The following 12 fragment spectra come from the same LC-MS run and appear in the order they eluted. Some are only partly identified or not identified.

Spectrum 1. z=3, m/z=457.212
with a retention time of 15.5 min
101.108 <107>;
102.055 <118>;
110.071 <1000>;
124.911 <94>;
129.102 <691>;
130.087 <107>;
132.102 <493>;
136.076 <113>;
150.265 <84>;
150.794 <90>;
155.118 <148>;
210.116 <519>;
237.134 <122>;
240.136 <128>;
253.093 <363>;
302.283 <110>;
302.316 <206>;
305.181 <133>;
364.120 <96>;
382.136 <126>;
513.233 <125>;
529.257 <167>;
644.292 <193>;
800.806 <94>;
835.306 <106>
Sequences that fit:
1. KEEAADNVHDEL - probable, 90%
Calculated mass: 1368.6157 Da | Explained intensity: 53% | Residues whose order the peaks leave open: K1-A5, N7-V8, H9-E11
What each peak is: a1 101.108 | E immonium 102.055 | H immonium 110.071 | y1 132.102 | VH internal 237.134 | b2-H2O 240.136 | HD internal 253.093 | HDE internal 382.136 | y4 513.233 | b5 529.257 | b6 644.292

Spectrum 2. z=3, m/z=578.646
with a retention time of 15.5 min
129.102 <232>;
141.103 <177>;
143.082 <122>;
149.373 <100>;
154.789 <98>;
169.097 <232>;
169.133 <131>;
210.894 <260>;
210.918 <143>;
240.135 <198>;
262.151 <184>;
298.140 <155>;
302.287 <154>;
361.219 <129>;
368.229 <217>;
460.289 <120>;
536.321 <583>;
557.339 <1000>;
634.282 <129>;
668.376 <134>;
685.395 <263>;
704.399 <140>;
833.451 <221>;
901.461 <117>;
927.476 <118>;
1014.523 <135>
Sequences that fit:
1. KPAAPAPAETDQPVVSR - confident, 99%
Calculated mass: 1732.9108 Da | Explained intensity: 73% | Residues whose order the peaks leave open: K1-A4, P5-A6, P7-A8, T10-D11, S16-R17
What each peak is: PA-CO internal 141.103 | AA internal 143.082 | PA internal 169.097 | PAA internal 240.135 | y2 262.151 | PAE internal 298.140 | y3 361.219 | b4 368.229 | y4 460.289 | b6 536.321 | y5 557.339 | y6-NH3 668.376 | y6 685.395 | b8 704.399 | b9 833.451 | y8 901.461

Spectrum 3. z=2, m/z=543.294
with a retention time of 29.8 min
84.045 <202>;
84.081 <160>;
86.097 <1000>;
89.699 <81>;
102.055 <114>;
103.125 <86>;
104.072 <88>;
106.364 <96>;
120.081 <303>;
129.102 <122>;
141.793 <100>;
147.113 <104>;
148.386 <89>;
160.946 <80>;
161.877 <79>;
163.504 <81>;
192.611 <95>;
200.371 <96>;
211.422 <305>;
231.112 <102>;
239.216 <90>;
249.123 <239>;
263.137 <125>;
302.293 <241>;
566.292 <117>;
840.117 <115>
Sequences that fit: no reliable match

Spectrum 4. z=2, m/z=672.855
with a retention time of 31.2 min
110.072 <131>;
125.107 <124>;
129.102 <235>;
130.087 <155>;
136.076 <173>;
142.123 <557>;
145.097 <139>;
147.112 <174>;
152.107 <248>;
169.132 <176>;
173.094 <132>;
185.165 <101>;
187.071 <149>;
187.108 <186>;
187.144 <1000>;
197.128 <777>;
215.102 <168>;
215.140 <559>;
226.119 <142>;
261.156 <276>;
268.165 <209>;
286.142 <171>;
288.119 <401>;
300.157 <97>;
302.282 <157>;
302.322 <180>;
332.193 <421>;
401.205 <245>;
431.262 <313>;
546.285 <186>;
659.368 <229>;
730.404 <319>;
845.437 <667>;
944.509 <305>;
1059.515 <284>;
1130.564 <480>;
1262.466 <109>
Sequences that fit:
1. LTADVDALDVANK - confident, 99%
Calculated mass: 1343.6933 Da | Explained intensity: 80% | Residues whose order the peaks leave open: L1-T2
What each peak is: y1-H2O 129.102 | y1-NH3 130.087 | TA-CO internal 145.097 | y1 147.112 | TA internal 173.094 | AD internal 187.071 | DV-CO internal 187.108 | a2 187.144 | b2-H2O 197.128 | DV internal 215.102 | b2 215.140 | y2 261.156 | b3-H2O 268.165 | ADV internal 286.142 | TAD internal 288.119 | DAL internal 300.157 | y3 332.193 | b4 401.205 | y4 431.262 | y5 546.285 | y6 659.368 | y7 730.404 | y8 845.437 | y9 944.509 | y10 1059.515 | y11 1130.564

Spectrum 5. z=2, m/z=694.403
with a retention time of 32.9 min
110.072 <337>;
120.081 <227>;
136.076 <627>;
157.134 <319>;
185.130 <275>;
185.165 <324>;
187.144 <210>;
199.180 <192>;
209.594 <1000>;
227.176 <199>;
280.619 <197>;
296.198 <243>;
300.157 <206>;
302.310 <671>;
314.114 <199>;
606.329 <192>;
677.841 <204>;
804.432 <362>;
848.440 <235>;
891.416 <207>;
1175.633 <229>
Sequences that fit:
1. IVTILQNPAQYK - probable, 90%
Calculated mass: 1386.7871 Da | Explained intensity: 28% | Residues whose order the peaks leave open: I1-V2, T3-L5, Q6-N7, P8-K12
What each peak is: Y immonium 136.076 | a2 185.165 | b3-H2O 296.198 | y5 606.329 | y7 848.440 | y10 1175.633

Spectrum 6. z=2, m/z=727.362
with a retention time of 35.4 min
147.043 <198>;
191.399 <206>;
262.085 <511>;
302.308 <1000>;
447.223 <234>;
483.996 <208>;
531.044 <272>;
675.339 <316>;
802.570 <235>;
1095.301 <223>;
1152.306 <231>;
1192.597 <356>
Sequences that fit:
1. NM(+15.99)LYQILDNSAR - possible, 55%
What each peak is: b2 262.085 | y4 447.223 | y6 675.339

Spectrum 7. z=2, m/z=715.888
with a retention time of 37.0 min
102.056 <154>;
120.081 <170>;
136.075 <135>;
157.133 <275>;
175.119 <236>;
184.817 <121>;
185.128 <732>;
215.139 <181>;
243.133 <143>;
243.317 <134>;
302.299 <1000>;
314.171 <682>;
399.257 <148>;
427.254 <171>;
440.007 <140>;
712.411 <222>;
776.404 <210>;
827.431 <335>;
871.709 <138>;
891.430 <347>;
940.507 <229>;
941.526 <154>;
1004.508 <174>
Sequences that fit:
1. LAELIDAGM(+15.99)NIVR - confident, 98%
Calculated mass: 1429.7599 Da | Explained intensity: 64% | Residues whose order the peaks leave open: L1-A2, A7-V12
What each peak is: E immonium 102.056 | a2 157.133 | y1 175.119 | b2 185.128 | EL-CO internal 215.139 | EL internal 243.133 | b3 314.171 | a4 399.257 | b4 427.254 | y7-CH4SO 712.411 | y7 776.404 | y8-CH4SO 827.431 | y8 891.430 | y9 1004.508

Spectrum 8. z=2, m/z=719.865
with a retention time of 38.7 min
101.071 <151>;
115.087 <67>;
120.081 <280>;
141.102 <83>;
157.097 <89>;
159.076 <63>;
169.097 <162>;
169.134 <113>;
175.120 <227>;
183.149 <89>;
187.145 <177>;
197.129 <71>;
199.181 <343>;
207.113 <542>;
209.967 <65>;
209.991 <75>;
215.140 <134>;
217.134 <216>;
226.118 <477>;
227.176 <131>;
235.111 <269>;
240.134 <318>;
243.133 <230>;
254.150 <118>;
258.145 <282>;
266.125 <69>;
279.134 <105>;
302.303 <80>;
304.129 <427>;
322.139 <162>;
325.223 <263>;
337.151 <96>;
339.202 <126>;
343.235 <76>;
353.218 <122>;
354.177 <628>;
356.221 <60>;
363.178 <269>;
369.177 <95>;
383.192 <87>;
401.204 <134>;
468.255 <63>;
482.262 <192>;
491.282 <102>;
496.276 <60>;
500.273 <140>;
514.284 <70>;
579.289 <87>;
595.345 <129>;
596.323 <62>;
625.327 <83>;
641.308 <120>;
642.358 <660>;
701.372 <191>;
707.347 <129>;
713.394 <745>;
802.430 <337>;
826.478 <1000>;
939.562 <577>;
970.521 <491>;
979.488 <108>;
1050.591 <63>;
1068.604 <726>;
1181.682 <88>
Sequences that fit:
1. SFSFPAPVDSSGIK - likely, 75%
What each peak is: F immonium 120.081 | a2 207.113 | b2 235.111 | b3-H2O 304.129 | b3 322.139 | y5 491.282 | y8 802.430 | y10 970.521

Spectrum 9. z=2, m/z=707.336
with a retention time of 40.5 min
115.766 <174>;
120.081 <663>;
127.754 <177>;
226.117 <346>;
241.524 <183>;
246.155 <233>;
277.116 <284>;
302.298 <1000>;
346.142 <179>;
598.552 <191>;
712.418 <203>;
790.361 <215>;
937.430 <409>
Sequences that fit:
1. FESIFASVGDDAR - probable, 90%
Calculated mass: 1412.6572 Da | Explained intensity: 47% | Residues whose order the peaks leave open: F1-E2, S3-I4, A6-D11, A12-R13
What each peak is: F immonium 120.081 | y2 246.155 | b2 277.116 | b3-H2O 346.142 | y8 790.361 | y9 937.430

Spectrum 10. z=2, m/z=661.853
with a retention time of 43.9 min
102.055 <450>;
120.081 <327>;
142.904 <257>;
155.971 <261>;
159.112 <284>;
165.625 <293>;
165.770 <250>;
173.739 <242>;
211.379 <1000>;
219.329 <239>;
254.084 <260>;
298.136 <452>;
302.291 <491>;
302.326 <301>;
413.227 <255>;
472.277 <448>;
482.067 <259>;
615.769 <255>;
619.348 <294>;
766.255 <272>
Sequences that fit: unassigned

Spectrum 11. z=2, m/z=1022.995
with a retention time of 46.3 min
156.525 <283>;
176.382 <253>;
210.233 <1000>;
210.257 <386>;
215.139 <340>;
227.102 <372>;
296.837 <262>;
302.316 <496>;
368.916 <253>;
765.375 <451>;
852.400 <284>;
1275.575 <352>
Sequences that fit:
1. LEPESTIFEFSPETYQK - possible, 60%
What each peak is: a2 215.139 | y6 765.375 | y7 852.400 | y10 1275.575

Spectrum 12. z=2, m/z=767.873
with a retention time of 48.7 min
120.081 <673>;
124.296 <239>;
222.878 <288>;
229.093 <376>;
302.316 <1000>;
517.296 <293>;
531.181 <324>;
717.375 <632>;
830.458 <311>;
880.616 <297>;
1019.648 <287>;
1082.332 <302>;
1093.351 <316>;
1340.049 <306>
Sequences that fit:
1. NNFEEAIAELEGAK - probable, 90%
Calculated mass: 1533.7311 Da | Explained intensity: 40% | Residues whose order the peaks leave open: F3-A6, A8-E9, L10-K14
What each peak is: F immonium 120.081 | b2 229.093 | y5 517.296 | y7 717.375 | y8 830.458

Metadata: The study's record names Hordeum vulgare and Rhizopus arrhizus. Proteins were cut into peptides with trypsin. These are HCD spectra acquired on Q Exactive HF.